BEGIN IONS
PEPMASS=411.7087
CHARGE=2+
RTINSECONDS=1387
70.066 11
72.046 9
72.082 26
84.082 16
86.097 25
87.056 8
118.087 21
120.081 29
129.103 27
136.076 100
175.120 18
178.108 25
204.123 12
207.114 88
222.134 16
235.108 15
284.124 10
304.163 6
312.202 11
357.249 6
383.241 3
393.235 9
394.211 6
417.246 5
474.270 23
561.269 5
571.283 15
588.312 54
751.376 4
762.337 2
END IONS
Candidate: AYNGIER (prob. 99%)
Modifications: none; Precursor mass error: -0.4 ppm; Explained intensity: 59%; Backbone bonds with an ion: 6 of 6; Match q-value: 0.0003; Source protein: Replication protein A1, small (PF3D7_0904800, Q8I3A1); Position in protein: 425-431; Observed mass: 821.403 Da; Order not shown by the fragments: none
Assignments: 86.10 Imm-L/I | 87.06 Imm-N | 136.08 Imm-Y | 175.12 y1 | 207.11 a2 | 235.11 b2 | 304.16 y2 | 417.25 y3 | 474.27 y4 | 571.28 y5-NH3 | 588.31 y5 | 751.38 y6

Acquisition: Material from Plasmodium falciparum 3D7 was analysed. Formaldehyde cross-linked ring-stage parasites, nuclear chromatin sonicated, anti-HA immunoprecipitation of dCas9-3HA, on-bead trypsin/LysC digestion, C18 StageTip desalting; nanoLC-MS/MS data-dependent label-free on Q Exactive HF-X. Sample details: strain: 3D7. Digested with trypsin. Acquired on Q Exactive HF-X with HCD.